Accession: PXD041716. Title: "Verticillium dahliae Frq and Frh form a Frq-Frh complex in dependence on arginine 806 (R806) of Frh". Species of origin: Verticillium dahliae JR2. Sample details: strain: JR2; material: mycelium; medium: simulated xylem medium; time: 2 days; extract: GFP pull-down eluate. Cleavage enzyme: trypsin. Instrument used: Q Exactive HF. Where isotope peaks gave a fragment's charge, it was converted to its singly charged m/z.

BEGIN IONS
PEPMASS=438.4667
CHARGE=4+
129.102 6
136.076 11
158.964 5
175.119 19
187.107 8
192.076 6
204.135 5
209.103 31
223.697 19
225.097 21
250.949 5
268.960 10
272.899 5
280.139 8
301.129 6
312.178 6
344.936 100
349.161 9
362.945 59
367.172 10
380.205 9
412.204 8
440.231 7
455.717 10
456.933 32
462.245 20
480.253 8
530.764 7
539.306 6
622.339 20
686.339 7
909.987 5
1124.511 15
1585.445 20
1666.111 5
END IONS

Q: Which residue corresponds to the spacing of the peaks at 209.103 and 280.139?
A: Gap of 71.036 observed, consistent with residue mass 71.037 for alanine (A).

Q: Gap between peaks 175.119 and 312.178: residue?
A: A residue mass of 137.059, that of histidine (H), matches the observed gap of 137.059.

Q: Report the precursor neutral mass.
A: First m/z − 1.00728, then × 4: 1749.838 Da.

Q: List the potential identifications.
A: AHASLFDVSHM[Oxidation]VQHR
ID confidence: very high

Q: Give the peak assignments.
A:
- 175.119: y1
- 209.103: b2
- 280.139: b3
- 312.178: y2
- 349.161: b4-H2O
- 367.172: b4
- 380.205: y6-CH4SO++
- 412.204: y6++
- 440.231: y3
- 455.717: y7++
- 462.245: b5-H2O
- 480.253: b5
- 539.306: y4
- 622.339: y5-CH4SO
- 686.339: y5
- 1124.511: y9

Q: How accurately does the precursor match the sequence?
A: Error in ppm: +0.4 (calculated m/z 438.4665).